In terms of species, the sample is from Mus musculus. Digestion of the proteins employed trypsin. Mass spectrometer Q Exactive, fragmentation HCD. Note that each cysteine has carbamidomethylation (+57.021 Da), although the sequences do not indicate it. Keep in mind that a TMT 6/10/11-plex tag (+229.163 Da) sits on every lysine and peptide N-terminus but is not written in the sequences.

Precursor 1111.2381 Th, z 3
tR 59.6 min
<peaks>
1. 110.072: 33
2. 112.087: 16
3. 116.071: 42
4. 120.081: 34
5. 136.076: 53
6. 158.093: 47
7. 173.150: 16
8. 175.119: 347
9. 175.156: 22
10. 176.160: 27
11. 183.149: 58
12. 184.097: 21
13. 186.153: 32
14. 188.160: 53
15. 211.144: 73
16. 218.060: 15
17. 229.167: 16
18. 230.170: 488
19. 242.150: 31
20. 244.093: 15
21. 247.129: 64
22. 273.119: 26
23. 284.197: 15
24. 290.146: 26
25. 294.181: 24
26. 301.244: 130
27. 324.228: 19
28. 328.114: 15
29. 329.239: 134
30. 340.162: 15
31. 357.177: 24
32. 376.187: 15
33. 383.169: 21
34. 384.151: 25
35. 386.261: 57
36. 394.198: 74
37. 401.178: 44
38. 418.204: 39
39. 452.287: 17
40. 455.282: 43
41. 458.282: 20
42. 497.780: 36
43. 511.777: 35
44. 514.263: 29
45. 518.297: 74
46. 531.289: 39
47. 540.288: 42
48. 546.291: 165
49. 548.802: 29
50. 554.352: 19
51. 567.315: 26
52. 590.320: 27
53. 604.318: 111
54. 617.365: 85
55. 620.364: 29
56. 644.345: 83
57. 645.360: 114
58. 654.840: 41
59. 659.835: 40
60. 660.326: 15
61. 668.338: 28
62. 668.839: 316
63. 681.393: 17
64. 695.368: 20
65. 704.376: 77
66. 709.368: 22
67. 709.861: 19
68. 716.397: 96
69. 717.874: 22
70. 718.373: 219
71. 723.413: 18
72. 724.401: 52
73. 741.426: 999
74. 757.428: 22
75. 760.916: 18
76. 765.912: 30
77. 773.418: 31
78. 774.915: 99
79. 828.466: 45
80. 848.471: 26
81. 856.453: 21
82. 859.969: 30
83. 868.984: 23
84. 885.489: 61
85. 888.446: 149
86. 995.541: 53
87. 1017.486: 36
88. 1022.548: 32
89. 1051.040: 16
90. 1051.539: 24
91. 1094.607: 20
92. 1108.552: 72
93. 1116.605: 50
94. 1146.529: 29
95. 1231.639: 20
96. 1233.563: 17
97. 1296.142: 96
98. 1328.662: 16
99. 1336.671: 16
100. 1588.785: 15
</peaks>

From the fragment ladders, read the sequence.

Since the precursor at m/z 1111.2381 has charge 3+, its neutral mass is 3330.692 Da.

The y ions, taken from the C-terminus, build up from water plus a proton (19.018):
y1 175.119: +156.101 = R
y2 290.146: +115.027 = D
y3 418.204: +128.058 = Q
y4 531.289: +113.085 = L/I
y6 741.426: +210.137 = a gap (could be L/I + P, in either order)
y7 856.453: +115.027 = D
y9 1116.605: +260.152 = a gap (could be F + L/I, in either order)
y10 1231.639: +115.034 = D
The last y ion falls 2100.06 short of MH+, which corresponds to a gap, not read here

From the N-terminus, the b series, with one proton (1.007) as its origin:
b1 329.239: +328.232 = V with the terminal +229.16
b2 386.261: +57.022 = G
b3 546.291: +160.030 = C(+57.02)
b4 645.360: +99.069 = V
b5 716.397: +71.037 = A
b6 773.418: +57.021 = G
b7 888.446: +115.028 = D
b8 1017.486: +129.040 = E
b9 1146.529: +129.043 = E
b10 1233.563: +87.034 = S

Between the cleavages of b 1233.563 and y 1231.639, by the precursor mass: 867.51 = a gap, not read here

So far the sequence reads VGCVAGDEES(867.51 Da)D(260.152 Da)D(210.137 Da)LQDR, with masses in place of the unread parts. Read L as L or I.

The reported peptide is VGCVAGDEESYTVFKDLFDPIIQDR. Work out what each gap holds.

867.51: YTVFK(+229.16), 867.506 by calculation
260.152: LF, 260.152 by calculation
210.137: PI, 210.137 by calculation
Calculated mass 3330.685 Da; observed 3330.692 Da.

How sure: confident
Identified fragments:
y(1) 175.119
y(2) 290.146
y(3) 418.204
y(4) 531.289
y(6) 741.426
y(7) 856.453
y(9) 1116.605
y(10) 1231.639
b(1) 329.239
b(2) 386.261
b(3) 546.291
b(4) 645.360
b(5) 716.397
b(6) 773.418
b(7) 888.446
b(8) 1017.486
b(9) 1146.529
b(10) 1233.563
b(15)(2+) 1051.040
b(16)(2+) 1108.552
b(19)(2+) 1296.142
y(1)-NH3 158.093
y(2)-NH3 273.119
y(3)-NH3 401.178
y(4)-NH3 514.263
y(6)-H2O 723.413
y(6)-NH3 724.401
y(12)-NH3(2+) 859.969
a(1) 301.244
a(3) 518.297
a(4) 617.365
int(PI-CO) 183.149
int(PI) 211.144
int(GC) 218.060
int(IQ) 242.150
int(QD) 244.093
int(PII) 324.228
int(IQD) 357.177
int(DLF) 376.187
int(PIIQ) 452.287
int(PIIQD) 567.315
int(FKD) 620.364
Imm-R-NH3 112.087
Imm-F 120.081
Imm-Y 136.076
tag ion 230.170
b(15)(2+) 13C 1051.539